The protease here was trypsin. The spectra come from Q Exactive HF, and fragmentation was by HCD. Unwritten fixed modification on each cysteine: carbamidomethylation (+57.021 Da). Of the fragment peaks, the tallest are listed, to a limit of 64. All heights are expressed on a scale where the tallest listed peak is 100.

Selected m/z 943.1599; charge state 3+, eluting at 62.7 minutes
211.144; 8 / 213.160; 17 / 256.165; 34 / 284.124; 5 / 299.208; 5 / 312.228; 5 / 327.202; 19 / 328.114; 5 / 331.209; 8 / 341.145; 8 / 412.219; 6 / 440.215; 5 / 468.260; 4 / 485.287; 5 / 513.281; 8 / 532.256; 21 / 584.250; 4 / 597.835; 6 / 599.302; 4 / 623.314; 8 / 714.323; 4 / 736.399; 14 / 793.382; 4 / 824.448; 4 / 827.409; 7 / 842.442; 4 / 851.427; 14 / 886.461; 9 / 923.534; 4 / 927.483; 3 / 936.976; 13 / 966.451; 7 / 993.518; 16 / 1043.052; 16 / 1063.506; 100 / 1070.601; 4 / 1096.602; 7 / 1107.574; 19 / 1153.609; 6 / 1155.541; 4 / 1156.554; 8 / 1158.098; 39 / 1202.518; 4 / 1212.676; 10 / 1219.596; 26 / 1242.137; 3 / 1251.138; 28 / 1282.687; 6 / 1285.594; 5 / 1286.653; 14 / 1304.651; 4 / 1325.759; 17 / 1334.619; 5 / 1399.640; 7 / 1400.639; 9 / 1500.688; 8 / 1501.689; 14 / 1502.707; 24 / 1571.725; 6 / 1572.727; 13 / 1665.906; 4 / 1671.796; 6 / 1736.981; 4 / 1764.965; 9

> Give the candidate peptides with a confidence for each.
AALAWTEVLTRLPADGVPDDIYEGVR, almost certain

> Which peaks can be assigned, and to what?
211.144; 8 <internal-LP> / 213.160; 17 <internal-VL> / 256.165; 34 <b3> / 284.124; 5 <internal-PAD> / 299.208; 5 <a4> / 312.228; 5 <?> / 327.202; 19 <b4> / 328.114; 5 <internal-PDD> / 331.209; 8 <y3> / 341.145; 8 <internal-PADG> / 412.219; 6 <?> / 440.215; 5 <internal-PADGV> / 468.260; 4 <?> / 485.287; 5 <a5> / 513.281; 8 <b5> / 532.256; 21 <y9^2> / 584.250; 4 <?> / 597.835; 6 <b11-18^2> / 599.302; 4 <?> / 623.314; 8 <y5> / 714.323; 4 <?> / 736.399; 14 <y6> / 793.382; 4 <?> / 824.448; 4 <b16-18^2> / 827.409; 7 <?> / 842.442; 4 <b8> / 851.427; 14 <y7> / 886.461; 9 <y16^2> / 923.534; 4 <?> / 927.483; 3 <?> / 936.976; 13 <y17^2> / 966.451; 7 <y8> / 993.518; 16 <y18^2> / 1043.052; 16 <y19^2> / 1063.506; 100 <y9> / 1070.601; 4 <?> / 1096.602; 7 <?> / 1107.574; 19 <y20^2> / 1153.609; 6 <?> / 1155.541; 4 <?> / 1156.554; 8 <?> / 1158.098; 39 <y21^2> / 1202.518; 4 <?> / 1212.676; 10 <b11> / 1219.596; 26 <y11> / 1242.137; 3 <y22-18^2> / 1251.138; 28 <y22^2> / 1282.687; 6 <?> / 1285.594; 5 <?> / 1286.653; 14 <y23^2> / 1304.651; 4 <?> / 1325.759; 17 <b12> / 1334.619; 5 <y12> / 1399.640; 7 <?> / 1400.639; 9 <?> / 1500.688; 8 <?> / 1501.689; 14 <?> / 1502.707; 24 <y14> / 1571.725; 6 <?> / 1572.727; 13 <?> / 1665.906; 4 <b16> / 1671.796; 6 <?> / 1736.981; 4 <a17> / 1764.965; 9 <b17>

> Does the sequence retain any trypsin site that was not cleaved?
The enzyme failed to cut after R11, giving a count of 1.

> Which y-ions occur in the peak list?
y3, y5, y6, y7, y8, y9, y11, y12, y14, y16, y17, y18, y19, y20, y21, y22 and y23.

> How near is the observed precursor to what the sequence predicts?
theoretical_mz=943.1590; error=+0.9 ppm.

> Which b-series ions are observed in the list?
b3, b4, b5, b8, b11, b12, b16 and b17.